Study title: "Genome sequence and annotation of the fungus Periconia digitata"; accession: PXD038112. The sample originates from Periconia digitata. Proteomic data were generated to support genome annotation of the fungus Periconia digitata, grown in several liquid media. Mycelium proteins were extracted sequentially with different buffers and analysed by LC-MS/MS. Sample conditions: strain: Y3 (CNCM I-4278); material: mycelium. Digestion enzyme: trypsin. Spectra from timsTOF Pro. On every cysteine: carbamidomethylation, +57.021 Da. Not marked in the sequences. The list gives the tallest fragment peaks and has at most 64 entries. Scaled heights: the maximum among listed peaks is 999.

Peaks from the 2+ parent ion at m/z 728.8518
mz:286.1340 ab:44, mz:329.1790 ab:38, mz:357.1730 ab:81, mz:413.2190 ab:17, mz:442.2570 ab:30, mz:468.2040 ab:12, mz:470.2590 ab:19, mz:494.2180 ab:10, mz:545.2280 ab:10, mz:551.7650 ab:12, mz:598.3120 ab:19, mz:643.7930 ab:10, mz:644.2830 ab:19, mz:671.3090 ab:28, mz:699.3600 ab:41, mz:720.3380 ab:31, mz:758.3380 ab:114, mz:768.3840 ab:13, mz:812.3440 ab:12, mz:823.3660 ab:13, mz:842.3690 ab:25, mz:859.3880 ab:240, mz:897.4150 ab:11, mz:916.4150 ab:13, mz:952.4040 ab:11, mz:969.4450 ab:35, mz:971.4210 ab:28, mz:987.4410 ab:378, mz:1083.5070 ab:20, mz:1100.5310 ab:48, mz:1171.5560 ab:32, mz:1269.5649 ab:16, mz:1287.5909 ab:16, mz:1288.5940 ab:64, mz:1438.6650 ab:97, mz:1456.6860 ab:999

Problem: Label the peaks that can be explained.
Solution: 413.2190 y3+ +HTR | 671.3090 y5+ +EE | 758.3380 y6+ +S | 859.3880 y7+ +T | 987.4410 y8+ +Q | 494.2180 y8++ | 1100.5310 y9+ +I | 1171.5560 y10+ +A | 643.7930 y11++ +D | 286.1340 b3+ +GLD | 357.1730 b4+ +A | 470.2590 b5+ +I | 598.3120 b6+ +Q | 699.3600 b7+ +T | 842.3690 y7-NH3+ | 969.4450 y8-H2O+ | 1083.5070 y9-NH3+ | 1269.5649 y11-NH3+ | 768.3840 b8-H2O+ | 897.4150 b9-H2O+ | 329.1790 a4+ | 720.3380 precursor-NH3++ | 1456.6860 precursor+

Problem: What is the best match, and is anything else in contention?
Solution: {"GLDAIQTSEEHTR": "very high"}

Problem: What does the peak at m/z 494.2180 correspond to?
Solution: Ion y8++ is the peak at m/z 494.2180: the last 8 residues (QTSEEHTR), charge 2+.